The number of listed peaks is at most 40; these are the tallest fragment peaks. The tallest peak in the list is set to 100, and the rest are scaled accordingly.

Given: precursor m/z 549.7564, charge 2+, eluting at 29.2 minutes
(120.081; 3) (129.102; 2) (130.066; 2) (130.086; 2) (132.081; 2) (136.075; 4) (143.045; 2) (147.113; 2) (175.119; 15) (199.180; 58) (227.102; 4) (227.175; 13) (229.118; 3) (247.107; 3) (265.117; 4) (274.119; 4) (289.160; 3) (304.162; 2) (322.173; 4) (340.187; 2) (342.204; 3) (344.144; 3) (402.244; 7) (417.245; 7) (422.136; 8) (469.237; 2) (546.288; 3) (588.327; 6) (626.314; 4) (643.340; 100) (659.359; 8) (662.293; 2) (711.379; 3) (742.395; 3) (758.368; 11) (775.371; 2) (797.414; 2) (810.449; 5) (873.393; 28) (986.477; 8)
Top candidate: EYM(+15.99)AWLNR
Probability correct: 99%
Modified residues: oxidation on M3
Elemental formula: C49H71N13O14S
Monoisotopic mass: 1097.4964 Da
Precursor mass error: +1.7 ppm
Matched intensity: 17%
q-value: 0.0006
Matched peaks:
mz,ion
136.08,Imm-Y
175.12,y1
265.12,a2
289.16,y2
402.24,y3
422.14,b3-H2O
588.33,y4
659.36,y5
742.40,y6-CH4SO

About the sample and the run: The proteins underwent trypsin digestion. Fragmentation: HCD; instrument: Q Exactive.